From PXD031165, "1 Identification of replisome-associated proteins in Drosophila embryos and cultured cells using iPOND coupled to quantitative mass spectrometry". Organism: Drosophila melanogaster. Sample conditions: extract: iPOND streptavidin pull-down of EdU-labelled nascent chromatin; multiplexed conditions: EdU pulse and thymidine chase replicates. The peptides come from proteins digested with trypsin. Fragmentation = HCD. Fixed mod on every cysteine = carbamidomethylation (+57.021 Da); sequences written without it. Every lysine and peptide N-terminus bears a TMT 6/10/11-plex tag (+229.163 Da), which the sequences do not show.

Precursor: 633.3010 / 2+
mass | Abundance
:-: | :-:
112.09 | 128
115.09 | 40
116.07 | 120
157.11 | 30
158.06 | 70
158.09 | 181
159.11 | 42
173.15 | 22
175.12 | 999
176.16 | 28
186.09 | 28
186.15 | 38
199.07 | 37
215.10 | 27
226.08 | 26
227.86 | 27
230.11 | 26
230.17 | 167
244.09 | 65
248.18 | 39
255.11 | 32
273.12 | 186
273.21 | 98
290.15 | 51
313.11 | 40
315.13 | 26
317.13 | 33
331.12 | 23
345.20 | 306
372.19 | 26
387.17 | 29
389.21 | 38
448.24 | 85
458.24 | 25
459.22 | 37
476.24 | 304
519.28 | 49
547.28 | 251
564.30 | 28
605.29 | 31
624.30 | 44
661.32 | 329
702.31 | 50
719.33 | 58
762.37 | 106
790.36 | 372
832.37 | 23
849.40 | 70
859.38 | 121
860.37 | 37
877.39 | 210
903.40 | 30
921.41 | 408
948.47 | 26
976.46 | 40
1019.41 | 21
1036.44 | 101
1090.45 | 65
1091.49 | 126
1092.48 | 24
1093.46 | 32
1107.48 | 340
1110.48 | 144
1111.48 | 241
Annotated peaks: 175.12 (y1+); 290.15 (y2+); 389.21 (y3+); 605.29 (y5+); 719.33 (y6+); 921.41 (y8+); 345.20 (b1+); 476.24 (b2+); 547.28 (b3+); 661.32 (b4+); 790.36 (b5+); 877.39 (b6+); 976.46 (b7+); 1091.49 (b8+); 157.11 (y1-H2O+); 158.09 (y1-NH3+); 273.12 (y2-NH3+); 372.19 (y3-NH3+); 458.24 (y4-H2O+); 459.22 (y4-NH3+); 230.11 (y4-NH3++); 702.31 (y6-NH3+); 903.40 (y8-H2O+); 859.38 (b6-H2O+); 860.37 (b6-NH3+); 448.24 (a2+); 519.28 (a3+); 762.37 (a5+); 849.40 (a6+); 948.47 (a7+); 624.30 (prec-H2O++); 186.09 (int. AN); 215.10 (int. VD); 226.08 (int. NE-H2O); 244.09 (int. NE); 313.11 (int. NES-H2O); 315.13 (int. ANE); 317.13 (int. MAN); 331.12 (int. NES); 112.09 (imm R-NH3); 230.17 (intact tag)
Possible sequences:
1. DMANESVDR (confidence 0.99)
Calculated monoisotopic mass: 1264.5921 Da | Mass error: -3.6 ppm | Explained intensity: 76% | Cleavages seen: 8 of 8 | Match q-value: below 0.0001 | Protein: GH05406p (mRpS30, Q9VXP3) | Measured neutral mass: 1264.587 Da | Order not fixed by the main ion series: none